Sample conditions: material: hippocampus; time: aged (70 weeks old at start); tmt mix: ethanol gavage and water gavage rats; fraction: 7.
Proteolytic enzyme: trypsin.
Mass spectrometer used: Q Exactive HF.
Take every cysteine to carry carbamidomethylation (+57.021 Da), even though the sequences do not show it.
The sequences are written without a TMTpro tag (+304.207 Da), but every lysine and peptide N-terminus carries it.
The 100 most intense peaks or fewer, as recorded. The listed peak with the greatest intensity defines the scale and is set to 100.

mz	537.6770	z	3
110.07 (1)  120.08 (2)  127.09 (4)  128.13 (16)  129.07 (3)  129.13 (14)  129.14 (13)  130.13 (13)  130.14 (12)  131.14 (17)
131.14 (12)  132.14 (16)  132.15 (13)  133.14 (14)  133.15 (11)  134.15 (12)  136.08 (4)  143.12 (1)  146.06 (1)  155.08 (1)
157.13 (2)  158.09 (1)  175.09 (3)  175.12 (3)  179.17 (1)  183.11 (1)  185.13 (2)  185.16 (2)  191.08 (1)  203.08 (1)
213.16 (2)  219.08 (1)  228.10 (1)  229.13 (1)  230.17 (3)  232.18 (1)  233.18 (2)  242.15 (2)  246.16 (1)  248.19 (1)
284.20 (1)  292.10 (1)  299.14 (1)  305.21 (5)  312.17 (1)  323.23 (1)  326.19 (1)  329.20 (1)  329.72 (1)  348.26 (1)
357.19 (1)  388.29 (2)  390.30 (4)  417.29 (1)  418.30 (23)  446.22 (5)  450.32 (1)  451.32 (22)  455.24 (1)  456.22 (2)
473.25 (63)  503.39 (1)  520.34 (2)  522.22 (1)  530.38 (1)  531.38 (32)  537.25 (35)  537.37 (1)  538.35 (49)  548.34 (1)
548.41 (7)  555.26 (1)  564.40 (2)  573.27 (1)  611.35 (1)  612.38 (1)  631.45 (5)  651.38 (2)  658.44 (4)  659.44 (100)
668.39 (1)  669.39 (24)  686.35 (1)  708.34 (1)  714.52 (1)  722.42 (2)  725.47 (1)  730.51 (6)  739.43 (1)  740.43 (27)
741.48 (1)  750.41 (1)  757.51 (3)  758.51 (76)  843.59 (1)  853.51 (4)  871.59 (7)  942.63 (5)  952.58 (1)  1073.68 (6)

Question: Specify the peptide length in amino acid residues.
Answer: It contains 9 residues.

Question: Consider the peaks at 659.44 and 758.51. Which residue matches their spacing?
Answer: The residue mass of valine (V) is 99.07, which matches the gap of 99.07.

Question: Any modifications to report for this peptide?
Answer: Nope.

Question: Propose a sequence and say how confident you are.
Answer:
#1 LLQVIAMSK (almost certain, 99%)

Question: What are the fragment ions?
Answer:
- reporter ion, 128.13
- reporter ion, 129.13
- reporter ion, 129.14
- reporter ion, 130.13
- reporter ion, 130.14
- reporter ion, 131.14
- reporter ion, 131.14
- reporter ion, 132.14
- reporter ion, 132.15
- reporter ion, 133.14
- reporter ion, 133.15
- reporter ion, 134.15
- int. IA-28, 157.13
- int. AM-28, 175.09
- int. IA, 185.13
- int. VI-28, 185.16
- int. MS-28, 191.08
- int. AM, 203.08
- int. VI, 213.16
- int. MS, 219.08
- int. LQ, 242.15
- int. VIA, 284.20
- cleaved tag, 305.21
- y3-18^2+, 326.19
- a1, 390.30
- b1, 418.30
- y1, 451.32
- a2, 503.39
- y2-18, 520.34
- b2, 531.38
- a3, 631.45
- y3-18, 651.38
- b3, 659.44
- y3, 669.39
- y4-18, 722.42
- a4, 730.51
- y4, 740.43
- b4-17, 741.48
- b4, 758.51
- a5, 843.59
- y5, 853.51
- b5, 871.59
- b6, 942.63
- y6, 952.58

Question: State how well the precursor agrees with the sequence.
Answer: Taking 537.6768 as the calculated m/z, the error equals +0.3 ppm.

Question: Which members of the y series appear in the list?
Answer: y1, y3, y4, y5 and y6.

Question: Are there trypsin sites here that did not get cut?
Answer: It has none.